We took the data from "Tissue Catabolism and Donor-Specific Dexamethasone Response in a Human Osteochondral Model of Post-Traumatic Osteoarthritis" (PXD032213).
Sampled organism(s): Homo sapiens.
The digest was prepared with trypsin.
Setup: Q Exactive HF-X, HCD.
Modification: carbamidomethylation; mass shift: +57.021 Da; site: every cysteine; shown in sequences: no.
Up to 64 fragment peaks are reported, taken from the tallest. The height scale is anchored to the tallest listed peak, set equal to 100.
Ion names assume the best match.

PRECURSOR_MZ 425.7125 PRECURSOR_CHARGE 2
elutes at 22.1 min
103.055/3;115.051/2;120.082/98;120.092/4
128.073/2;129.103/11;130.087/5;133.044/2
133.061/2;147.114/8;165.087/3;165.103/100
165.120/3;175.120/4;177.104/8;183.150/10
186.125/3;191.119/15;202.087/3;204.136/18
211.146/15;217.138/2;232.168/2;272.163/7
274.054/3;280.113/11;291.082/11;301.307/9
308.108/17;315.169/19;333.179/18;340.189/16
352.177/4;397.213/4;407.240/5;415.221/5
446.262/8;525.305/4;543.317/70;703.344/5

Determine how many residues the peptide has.
The peptide has 7 residues.

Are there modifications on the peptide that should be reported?
No modification to report.

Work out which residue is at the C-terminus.
Lysine, symbol K.

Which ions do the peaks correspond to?
y1 +K 147.11, y2 +G 204.14, y3 +E 333.18, y4 +L 446.26, y5 +P 543.32, y5^2 272.16, y6 +C 703.34, y6^2 352.18, b2 +FC 308.11, y1-H2O 129.10, y1-NH3 130.09, y2-H2O 186.13, y3-H2O 315.17, y5-H2O 525.31, a2 280.11, PL-CO internal 183.15, PL internal 211.15, PLE internal 340.19, PLEG internal 397.21, F immonium 120.08, C(cam) immonium 133.04

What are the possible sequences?
FCPLEGK, 99%

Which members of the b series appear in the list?
b2.

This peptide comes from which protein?
Xylosyltransferase 1 (XYLT1, Q86Y38), residues 300 to 306.

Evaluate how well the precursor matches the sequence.
The error is +5.8 ppm relative to the theoretical m/z of 425.7100.